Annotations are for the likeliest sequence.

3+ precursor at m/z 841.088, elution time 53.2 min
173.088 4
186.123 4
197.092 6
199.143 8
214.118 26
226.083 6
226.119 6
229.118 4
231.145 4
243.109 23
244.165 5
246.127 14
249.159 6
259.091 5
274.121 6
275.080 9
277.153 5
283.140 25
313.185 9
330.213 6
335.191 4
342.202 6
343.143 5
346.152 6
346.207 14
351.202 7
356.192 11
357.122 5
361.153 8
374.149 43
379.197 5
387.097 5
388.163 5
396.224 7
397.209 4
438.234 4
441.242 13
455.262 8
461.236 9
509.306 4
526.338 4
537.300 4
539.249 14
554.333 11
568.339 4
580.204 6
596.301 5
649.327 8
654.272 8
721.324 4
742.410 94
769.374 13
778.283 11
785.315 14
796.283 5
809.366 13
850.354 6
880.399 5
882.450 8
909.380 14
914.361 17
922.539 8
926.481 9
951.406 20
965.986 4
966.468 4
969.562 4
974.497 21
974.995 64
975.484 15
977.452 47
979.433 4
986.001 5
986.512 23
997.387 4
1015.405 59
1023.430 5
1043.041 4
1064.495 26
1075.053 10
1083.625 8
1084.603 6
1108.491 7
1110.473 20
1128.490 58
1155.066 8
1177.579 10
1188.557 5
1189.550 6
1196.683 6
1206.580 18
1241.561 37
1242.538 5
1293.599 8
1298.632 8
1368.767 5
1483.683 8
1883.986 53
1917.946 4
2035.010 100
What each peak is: a2 at 186.12; b2-17 at 197.09; b2 at 214.12; int. C(+57.02)IS-18 at 343.14; a3 at 346.15; y3 at 346.21; b3-17 at 357.12; int. C(+57.02)IS at 361.15; b3 at 374.15; int. NC(+57.02)I at 388.16; int. PALD at 397.21; y4 at 461.24; int. PGYM(+15.99)D at 580.20; int. PALDAQ at 596.30; y7 at 742.41; y18-17^2 at 965.99; y9 at 969.56; y18^2 at 974.50; y10 at 1083.63; y11 at 1196.68; y13 at 1368.77; y18-64 at 1883.99; y19 at 2035.01
Possible peptides:
1) VNC(+57.02)ISPGYM(+15.99)DTALNKVPALDAQK [99%]
PTMs: carbamidomethylation on C3 and oxidation on M9
Molecular formula: C108H177N29O36S2
Monoisotopic mass: 2520.2352 Da
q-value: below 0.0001
Species: Sordaria macrospora
Observed mass: 2520.242 Da
Further peaks fit a co-eluting peptide: VVNQLLTEMDGM(+15.99)TSK/2 at m/z 841.41, with b2 at 199.14; b3 at 313.19; y3 at 335.19; b4 at 441.24; y5 at 539.25; y6 at 654.27; y7 at 785.32; y8 at 914.36; y9 at 1015.41; y10 at 1128.49; y13 at 1483.68

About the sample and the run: Source species: Sordaria macrospora. Conditions of this sample: strain: R19027 (wild type); genotype: wild type; genome: PRJNA391581; material: mycelium; time: 7 days; medium: BMM liquid medium; method: trypsin digestion, pH 8. The proteins had been digested by trypsin.